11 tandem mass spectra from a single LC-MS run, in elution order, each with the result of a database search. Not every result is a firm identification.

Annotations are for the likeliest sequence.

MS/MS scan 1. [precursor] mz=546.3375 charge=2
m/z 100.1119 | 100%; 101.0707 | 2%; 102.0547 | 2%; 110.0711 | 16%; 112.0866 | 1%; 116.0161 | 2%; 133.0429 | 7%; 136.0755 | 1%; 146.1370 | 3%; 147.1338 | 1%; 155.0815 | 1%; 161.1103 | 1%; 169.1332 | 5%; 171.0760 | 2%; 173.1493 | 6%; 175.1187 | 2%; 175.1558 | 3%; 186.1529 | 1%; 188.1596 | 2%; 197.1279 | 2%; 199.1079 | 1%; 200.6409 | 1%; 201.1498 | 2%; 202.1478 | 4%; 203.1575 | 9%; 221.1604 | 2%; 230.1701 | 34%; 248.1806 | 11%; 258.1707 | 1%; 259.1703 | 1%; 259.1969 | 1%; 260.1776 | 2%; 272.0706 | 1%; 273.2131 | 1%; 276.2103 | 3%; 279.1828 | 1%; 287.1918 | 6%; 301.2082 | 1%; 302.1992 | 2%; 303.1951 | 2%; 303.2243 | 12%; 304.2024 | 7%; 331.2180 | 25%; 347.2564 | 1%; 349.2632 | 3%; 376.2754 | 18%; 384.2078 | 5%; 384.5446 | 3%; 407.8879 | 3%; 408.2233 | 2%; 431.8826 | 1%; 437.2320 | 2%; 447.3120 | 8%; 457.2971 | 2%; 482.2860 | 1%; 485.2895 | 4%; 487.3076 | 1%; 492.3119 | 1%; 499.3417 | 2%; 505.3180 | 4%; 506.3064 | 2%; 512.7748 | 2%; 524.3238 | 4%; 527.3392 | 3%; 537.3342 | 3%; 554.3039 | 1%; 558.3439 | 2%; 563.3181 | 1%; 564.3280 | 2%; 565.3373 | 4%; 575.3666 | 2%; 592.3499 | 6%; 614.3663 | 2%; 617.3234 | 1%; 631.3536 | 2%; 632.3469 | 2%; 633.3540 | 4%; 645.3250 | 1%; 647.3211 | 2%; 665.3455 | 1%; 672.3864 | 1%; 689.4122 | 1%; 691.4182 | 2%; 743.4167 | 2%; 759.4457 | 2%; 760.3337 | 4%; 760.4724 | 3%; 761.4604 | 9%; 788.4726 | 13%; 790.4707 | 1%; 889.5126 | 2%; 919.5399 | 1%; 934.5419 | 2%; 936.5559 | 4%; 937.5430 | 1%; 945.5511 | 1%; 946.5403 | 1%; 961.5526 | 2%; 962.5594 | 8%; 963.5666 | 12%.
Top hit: no confident match
Observed mass: 1090.660 Da

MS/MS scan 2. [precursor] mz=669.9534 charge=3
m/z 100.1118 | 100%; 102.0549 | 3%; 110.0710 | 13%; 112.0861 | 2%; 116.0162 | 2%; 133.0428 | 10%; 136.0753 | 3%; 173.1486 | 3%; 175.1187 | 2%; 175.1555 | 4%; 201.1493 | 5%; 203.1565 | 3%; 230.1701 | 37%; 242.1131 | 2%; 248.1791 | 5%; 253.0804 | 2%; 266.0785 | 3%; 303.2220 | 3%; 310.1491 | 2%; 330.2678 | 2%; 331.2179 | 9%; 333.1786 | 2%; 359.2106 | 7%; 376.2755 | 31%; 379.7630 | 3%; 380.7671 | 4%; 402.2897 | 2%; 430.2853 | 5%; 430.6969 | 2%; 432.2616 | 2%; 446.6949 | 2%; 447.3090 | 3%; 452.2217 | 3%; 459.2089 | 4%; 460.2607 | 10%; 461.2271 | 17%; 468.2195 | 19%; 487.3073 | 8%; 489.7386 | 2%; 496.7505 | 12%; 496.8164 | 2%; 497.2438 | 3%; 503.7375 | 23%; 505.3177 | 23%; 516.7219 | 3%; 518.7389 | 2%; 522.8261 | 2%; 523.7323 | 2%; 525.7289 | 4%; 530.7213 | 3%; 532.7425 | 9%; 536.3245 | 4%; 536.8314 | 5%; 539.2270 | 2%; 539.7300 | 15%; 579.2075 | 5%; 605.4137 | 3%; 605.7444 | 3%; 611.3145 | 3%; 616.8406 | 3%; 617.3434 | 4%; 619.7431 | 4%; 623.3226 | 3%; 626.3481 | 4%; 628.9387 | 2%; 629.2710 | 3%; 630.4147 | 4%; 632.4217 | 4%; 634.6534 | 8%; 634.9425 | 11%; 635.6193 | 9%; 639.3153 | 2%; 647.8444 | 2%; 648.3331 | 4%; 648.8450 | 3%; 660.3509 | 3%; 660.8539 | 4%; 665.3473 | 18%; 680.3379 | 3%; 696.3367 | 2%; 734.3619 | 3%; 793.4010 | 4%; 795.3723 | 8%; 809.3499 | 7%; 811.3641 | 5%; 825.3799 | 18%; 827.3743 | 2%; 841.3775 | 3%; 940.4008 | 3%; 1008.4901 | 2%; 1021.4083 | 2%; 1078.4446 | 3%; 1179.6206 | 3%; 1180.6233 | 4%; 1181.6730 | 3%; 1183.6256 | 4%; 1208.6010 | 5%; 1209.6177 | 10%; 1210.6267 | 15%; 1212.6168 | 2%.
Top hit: not identified
Observed mass: 2006.838 Da

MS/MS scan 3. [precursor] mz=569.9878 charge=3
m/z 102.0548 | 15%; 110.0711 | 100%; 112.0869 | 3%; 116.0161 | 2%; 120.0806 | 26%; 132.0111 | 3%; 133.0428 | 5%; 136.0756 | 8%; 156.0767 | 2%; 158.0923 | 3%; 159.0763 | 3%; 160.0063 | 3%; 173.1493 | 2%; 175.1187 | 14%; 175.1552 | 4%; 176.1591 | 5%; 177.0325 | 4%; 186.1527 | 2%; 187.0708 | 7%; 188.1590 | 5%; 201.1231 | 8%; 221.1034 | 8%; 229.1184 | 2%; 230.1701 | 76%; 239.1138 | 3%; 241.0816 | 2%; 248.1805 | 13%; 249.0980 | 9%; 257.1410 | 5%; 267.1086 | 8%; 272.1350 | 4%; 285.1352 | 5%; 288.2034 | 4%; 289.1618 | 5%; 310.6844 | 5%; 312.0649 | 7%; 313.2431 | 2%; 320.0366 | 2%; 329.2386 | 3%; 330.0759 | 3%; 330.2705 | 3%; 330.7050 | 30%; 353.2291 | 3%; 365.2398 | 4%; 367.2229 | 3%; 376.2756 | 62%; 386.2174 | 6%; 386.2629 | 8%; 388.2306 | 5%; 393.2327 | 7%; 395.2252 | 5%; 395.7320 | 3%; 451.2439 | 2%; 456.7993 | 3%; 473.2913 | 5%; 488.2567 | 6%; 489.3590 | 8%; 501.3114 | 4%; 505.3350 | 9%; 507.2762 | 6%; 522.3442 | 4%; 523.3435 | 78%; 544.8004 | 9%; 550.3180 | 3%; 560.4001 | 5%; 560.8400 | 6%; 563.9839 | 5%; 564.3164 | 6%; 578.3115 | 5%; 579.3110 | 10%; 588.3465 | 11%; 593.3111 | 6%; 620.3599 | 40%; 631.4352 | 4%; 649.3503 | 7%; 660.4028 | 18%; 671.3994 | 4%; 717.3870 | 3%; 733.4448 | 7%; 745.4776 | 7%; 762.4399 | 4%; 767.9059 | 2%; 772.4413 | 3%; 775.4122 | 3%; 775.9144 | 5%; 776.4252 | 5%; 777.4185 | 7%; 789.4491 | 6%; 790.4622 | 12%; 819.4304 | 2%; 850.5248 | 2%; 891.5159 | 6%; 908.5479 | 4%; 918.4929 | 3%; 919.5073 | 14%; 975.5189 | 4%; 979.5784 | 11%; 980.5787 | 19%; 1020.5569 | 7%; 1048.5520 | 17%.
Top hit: unidentified
Observed mass: 1706.942 Da

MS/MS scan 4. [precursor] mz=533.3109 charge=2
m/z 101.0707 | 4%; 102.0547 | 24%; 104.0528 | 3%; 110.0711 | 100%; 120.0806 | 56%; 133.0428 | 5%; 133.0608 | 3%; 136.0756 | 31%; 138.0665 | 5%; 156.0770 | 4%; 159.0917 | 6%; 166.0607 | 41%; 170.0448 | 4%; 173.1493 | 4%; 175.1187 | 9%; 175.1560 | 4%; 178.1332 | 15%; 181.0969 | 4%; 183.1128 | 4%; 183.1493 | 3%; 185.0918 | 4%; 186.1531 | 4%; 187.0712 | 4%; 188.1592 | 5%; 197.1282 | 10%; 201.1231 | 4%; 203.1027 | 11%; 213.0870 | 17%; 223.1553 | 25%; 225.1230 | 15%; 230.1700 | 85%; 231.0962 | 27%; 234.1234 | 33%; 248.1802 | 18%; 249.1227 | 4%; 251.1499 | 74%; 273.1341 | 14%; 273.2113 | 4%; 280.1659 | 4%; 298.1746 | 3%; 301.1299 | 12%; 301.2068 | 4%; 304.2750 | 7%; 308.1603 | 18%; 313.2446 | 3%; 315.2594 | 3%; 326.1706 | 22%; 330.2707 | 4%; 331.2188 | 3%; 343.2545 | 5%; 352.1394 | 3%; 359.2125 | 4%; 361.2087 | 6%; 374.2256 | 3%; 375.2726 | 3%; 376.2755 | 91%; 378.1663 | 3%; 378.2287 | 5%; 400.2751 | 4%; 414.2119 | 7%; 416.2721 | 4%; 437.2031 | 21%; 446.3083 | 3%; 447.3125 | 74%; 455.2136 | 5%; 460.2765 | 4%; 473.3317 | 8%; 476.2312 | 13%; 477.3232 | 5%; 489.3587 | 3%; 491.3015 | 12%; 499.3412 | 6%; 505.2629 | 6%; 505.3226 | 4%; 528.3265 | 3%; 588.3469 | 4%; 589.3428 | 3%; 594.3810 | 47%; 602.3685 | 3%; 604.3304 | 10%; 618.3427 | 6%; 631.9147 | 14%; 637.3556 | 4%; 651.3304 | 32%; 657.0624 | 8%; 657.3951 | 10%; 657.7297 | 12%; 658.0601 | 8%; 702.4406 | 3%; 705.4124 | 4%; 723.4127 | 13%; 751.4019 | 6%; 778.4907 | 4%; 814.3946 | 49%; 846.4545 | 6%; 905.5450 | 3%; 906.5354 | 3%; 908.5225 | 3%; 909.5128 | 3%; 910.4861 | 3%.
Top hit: no peptide assigned
Observed mass: 1064.607 Da

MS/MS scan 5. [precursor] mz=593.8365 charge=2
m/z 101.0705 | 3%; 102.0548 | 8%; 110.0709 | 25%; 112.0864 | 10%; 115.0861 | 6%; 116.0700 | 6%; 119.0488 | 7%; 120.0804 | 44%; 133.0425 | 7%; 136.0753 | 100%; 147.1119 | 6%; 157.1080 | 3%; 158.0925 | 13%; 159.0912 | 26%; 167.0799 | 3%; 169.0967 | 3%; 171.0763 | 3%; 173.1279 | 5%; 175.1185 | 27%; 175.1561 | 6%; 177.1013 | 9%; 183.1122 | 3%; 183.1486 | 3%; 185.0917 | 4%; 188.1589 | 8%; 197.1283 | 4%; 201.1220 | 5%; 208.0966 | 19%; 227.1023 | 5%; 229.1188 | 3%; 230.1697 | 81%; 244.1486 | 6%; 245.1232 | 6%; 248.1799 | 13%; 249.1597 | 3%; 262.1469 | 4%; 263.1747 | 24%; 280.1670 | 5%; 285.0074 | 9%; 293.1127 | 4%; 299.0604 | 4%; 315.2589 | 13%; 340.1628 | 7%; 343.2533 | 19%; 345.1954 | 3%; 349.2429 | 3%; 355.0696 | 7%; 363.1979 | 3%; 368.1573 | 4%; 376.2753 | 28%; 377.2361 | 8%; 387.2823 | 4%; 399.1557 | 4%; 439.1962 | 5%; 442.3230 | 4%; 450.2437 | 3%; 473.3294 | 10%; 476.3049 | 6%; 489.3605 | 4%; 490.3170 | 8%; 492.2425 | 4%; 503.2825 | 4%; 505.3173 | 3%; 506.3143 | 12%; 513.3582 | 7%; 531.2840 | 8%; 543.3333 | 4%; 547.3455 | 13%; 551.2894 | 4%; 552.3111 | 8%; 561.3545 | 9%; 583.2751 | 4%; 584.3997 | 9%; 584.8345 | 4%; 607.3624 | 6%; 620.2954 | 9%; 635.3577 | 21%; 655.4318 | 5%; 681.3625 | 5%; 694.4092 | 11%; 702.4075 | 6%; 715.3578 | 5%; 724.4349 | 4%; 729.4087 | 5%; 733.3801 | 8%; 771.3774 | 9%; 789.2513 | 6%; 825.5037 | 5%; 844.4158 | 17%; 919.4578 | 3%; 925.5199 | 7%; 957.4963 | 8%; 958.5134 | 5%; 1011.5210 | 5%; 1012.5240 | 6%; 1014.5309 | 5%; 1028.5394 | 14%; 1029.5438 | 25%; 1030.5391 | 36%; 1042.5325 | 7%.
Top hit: not identified
Observed mass: 1185.658 Da

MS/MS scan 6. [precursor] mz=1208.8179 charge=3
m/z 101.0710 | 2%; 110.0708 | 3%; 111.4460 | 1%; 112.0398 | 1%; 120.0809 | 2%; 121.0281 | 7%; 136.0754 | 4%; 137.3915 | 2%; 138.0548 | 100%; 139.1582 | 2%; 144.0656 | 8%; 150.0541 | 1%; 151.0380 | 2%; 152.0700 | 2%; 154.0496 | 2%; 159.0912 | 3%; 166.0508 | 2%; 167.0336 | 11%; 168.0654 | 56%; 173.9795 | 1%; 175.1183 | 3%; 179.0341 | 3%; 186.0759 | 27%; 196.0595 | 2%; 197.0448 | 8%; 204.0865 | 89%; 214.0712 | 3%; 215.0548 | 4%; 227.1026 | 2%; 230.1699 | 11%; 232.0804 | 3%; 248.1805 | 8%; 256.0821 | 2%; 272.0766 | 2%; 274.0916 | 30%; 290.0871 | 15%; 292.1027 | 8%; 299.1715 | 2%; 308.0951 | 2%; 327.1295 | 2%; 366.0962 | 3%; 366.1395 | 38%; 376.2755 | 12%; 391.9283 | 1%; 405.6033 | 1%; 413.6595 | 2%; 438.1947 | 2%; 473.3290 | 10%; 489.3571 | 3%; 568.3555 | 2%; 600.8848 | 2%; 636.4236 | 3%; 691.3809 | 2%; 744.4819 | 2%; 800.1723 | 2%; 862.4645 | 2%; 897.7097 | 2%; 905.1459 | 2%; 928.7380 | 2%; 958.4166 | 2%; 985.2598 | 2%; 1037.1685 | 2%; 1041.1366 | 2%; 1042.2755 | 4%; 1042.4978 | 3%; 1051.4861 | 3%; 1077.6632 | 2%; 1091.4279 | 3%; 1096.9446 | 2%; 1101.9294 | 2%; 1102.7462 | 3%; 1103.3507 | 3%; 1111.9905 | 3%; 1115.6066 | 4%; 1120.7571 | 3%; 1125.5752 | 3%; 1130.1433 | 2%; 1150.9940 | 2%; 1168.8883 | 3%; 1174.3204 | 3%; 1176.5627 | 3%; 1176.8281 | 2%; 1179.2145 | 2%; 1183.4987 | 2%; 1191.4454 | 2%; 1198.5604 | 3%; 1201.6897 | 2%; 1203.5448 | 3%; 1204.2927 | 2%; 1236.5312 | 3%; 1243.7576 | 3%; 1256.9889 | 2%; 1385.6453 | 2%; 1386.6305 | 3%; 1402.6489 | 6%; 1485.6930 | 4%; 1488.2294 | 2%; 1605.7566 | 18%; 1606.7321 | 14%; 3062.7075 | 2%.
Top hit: no confident match
Observed mass: 3623.432 Da

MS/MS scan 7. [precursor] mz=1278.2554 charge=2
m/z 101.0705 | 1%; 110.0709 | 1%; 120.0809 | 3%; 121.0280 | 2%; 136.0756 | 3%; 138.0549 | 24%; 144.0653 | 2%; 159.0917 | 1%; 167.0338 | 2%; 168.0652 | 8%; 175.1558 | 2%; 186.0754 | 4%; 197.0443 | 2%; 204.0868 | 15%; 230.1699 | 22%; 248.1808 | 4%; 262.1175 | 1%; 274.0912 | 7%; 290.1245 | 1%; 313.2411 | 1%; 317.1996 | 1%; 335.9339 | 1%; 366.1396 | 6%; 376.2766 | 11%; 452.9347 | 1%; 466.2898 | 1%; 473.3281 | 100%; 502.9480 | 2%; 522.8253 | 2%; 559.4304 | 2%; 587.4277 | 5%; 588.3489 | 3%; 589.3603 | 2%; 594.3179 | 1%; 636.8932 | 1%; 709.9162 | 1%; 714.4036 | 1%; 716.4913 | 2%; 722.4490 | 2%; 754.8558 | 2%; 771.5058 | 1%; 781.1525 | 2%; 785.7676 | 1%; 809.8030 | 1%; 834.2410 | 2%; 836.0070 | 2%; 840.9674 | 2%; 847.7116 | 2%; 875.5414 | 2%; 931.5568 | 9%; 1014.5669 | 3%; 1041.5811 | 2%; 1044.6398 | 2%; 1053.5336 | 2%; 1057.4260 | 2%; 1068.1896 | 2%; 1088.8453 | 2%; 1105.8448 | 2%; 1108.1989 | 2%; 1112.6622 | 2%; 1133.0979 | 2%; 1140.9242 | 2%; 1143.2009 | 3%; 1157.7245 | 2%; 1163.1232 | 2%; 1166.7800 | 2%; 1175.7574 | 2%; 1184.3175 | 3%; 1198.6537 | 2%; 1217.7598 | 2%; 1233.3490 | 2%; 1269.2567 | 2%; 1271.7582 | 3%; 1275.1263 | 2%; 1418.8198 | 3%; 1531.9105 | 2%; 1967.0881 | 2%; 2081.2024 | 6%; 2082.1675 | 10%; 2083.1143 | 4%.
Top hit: none found
Observed mass: 2554.496 Da

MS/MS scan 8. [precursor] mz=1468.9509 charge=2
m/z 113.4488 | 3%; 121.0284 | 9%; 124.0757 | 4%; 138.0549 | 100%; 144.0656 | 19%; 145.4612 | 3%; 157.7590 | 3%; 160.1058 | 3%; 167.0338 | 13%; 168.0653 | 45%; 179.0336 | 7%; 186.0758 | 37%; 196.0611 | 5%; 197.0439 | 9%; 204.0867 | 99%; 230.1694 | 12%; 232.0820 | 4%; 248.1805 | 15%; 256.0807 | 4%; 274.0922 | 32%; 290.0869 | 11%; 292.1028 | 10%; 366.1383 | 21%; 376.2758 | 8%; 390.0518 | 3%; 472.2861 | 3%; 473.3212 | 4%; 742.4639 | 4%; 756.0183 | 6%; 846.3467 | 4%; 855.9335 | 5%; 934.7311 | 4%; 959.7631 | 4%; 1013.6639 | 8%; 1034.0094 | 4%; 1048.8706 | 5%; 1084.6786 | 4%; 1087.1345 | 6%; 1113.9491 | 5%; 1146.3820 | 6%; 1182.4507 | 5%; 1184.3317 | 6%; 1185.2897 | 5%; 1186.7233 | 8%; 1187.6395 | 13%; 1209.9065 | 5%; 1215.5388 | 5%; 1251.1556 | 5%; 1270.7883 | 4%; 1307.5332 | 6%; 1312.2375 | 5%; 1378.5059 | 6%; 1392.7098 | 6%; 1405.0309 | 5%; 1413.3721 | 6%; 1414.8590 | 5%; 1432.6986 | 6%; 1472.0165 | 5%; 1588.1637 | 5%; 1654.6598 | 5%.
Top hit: unknown
Observed mass: 2935.887 Da

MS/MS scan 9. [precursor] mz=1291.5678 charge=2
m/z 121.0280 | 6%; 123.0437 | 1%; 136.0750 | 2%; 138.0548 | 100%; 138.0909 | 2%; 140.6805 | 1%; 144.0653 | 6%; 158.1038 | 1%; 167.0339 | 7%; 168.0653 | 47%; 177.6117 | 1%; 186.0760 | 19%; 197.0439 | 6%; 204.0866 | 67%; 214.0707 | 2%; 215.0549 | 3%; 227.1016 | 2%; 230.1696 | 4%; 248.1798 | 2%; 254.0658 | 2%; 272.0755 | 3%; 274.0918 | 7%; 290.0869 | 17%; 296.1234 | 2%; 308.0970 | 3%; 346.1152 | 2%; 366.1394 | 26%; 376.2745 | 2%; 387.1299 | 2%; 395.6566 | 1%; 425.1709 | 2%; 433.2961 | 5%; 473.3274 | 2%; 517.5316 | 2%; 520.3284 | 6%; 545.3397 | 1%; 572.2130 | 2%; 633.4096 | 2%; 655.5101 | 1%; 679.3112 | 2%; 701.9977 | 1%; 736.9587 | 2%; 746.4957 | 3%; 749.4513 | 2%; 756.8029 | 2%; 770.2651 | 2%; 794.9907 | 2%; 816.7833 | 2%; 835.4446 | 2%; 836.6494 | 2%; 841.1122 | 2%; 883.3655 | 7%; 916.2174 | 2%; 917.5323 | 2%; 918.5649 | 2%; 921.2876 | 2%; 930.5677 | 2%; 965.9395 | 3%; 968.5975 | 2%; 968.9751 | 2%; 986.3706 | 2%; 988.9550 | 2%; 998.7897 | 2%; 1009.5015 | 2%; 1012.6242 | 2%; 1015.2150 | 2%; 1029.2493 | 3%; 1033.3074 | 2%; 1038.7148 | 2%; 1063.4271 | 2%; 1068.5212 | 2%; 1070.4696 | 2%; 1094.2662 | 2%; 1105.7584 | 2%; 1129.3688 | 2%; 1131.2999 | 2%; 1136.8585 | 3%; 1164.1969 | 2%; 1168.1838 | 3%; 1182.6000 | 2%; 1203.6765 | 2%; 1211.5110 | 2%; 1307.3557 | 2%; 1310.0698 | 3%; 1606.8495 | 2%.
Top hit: unknown
Observed mass: 2581.121 Da

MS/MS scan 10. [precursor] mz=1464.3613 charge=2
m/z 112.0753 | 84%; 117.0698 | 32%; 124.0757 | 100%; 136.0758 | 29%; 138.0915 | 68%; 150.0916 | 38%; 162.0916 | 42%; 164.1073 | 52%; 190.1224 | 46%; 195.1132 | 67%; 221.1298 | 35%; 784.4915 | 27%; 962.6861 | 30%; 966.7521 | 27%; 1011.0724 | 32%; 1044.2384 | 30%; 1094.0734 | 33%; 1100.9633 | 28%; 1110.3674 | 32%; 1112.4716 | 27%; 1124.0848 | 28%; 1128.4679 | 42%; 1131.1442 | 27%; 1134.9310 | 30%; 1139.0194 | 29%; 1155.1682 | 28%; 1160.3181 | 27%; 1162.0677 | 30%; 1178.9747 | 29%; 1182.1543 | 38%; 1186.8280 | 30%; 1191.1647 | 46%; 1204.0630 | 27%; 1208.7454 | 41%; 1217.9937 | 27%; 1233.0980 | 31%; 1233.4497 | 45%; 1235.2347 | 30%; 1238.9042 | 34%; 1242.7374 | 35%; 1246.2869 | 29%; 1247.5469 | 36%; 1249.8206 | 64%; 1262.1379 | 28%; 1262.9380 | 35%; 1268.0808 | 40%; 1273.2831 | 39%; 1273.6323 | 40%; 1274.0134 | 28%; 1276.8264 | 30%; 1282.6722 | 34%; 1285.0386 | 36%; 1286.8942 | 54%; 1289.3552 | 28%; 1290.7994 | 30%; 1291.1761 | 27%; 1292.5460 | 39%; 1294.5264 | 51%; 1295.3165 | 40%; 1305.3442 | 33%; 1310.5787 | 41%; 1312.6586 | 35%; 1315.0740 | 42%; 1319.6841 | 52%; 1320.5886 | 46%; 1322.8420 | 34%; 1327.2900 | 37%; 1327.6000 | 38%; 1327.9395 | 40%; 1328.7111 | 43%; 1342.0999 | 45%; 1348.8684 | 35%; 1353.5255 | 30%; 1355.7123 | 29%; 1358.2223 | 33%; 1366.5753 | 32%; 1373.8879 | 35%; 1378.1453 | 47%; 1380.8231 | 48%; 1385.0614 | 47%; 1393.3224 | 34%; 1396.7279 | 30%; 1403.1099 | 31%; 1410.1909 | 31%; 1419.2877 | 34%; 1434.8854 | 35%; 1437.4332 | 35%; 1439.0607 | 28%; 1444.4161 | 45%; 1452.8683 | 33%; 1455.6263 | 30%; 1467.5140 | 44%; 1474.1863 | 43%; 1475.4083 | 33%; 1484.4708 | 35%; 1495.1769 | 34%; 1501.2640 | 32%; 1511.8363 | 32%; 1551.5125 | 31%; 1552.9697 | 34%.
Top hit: unknown
Observed mass: 2926.708 Da

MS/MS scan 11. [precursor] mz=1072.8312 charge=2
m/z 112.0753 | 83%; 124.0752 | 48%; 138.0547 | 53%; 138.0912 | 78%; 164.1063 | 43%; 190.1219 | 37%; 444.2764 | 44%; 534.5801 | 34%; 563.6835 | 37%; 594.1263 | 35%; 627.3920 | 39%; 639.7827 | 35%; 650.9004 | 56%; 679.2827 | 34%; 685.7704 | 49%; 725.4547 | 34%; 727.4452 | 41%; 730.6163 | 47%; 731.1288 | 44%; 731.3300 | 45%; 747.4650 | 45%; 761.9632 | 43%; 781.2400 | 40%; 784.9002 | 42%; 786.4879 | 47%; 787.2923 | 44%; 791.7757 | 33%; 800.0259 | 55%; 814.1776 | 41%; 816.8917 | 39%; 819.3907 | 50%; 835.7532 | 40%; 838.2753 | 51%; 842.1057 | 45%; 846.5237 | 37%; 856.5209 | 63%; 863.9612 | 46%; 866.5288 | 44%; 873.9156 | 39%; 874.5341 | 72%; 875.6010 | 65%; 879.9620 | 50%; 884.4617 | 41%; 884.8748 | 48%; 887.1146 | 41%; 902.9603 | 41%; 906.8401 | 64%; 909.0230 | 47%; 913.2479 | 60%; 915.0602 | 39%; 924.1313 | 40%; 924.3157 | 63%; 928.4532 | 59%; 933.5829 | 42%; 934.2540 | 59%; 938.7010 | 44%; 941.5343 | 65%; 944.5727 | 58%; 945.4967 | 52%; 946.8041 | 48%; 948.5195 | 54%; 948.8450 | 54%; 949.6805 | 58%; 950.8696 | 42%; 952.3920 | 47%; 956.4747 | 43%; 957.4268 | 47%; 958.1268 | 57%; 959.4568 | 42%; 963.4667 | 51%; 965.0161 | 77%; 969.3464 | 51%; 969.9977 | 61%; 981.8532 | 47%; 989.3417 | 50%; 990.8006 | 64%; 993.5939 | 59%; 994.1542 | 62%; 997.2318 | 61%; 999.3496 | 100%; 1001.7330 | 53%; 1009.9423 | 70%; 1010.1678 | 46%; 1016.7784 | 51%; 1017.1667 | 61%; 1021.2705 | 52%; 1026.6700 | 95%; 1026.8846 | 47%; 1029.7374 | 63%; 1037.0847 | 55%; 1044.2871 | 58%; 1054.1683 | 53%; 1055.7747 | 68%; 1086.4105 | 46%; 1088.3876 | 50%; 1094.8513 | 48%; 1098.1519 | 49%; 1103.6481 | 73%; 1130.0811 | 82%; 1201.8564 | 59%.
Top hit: no peptide assigned
Observed mass: 2143.648 Da

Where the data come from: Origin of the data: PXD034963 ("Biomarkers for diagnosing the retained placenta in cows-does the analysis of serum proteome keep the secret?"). Derived from Bos taurus. The study asked whether the serum proteome of dairy cows reveals biomarkers of retained placenta. Serum collected 12-24 h after calving from 9 cows with retained placenta and 6 with physiologic puerperium was compared by TMT-labelled LC-MS/MS, with each run holding five samples plus a pooled internal standard. The sample: material: serum; time: 12-24 h after calving; mixed groups: retained placenta and physiologic puerperium samples plus pooled internal standard. The peptides result from digestion with trypsin. Acquisition was done on Q Exactive.